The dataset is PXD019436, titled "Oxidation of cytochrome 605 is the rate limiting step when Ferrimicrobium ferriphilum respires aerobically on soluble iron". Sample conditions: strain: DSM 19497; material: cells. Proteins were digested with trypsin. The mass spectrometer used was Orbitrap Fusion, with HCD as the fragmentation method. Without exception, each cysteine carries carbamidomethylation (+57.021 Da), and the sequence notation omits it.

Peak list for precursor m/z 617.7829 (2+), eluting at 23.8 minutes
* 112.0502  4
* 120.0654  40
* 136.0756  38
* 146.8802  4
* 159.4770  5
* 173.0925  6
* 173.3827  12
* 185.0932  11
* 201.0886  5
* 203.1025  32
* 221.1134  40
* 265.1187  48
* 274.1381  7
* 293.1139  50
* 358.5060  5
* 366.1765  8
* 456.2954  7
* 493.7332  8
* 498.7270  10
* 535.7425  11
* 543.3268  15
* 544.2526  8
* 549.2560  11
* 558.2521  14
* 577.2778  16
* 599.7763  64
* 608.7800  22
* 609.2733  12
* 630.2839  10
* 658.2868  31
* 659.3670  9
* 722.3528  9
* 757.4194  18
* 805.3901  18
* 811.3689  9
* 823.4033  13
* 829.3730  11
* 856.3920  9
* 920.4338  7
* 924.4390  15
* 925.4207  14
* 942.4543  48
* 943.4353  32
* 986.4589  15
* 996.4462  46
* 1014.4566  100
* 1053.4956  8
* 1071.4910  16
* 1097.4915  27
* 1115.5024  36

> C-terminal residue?
T (threonine).

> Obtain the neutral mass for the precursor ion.
Take the m/z, subtract 1.00728, multiply what remains by 2, and you get 1233.551 Da.

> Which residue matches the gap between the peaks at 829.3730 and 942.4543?
The distance between the peaks is 113.0813, which fits the residue mass of leucine or isoleucine (L/I), 113.0841.

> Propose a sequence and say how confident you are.
YEIDHPTSATT
Confidence in the match: 99%

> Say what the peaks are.
120.0654 is y1+, 136.0756 is immonium Y, 173.0925 is AT internal, 203.1025 is y2-H2O+, 221.1134 is y2+, 265.1187 is a2+, 274.1381 is y3-H2O+, 293.1139 is b2+, 366.1765 is IDH internal, 498.7270 is b9-H2O++, 549.2560 is b10-H2O++, 558.2521 is b10++, 577.2778 is y6+, 608.7800 is prec-H2O++, 609.2733 is prec-NH3++, 658.2868 is b5+, 811.3689 is y8-H2O+, 829.3730 is y8+, 856.3920 is b7+, 924.4390 is y9-H2O+, 925.4207 is b8-H2O+, 942.4543 is y9+, 986.4589 is a9+, 996.4462 is b9-H2O+, 1014.4566 is b9+, 1053.4956 is y10-H2O+, 1071.4910 is y10+, 1097.4915 is b10-H2O+, 1115.5024 is b10+

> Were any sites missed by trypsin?
No missed cleavages.

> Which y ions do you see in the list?
y1, y2, y6, y8, y9 and y10.

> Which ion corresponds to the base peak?
You are looking at b9+ at m/z 1014.4566, which corresponds to the first 9 residues (YEIDHPTSA), charge 1+.

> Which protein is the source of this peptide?
Uncharacterized protein (FEAC_00890, A0A0D8FYY8), residues 50 to 60.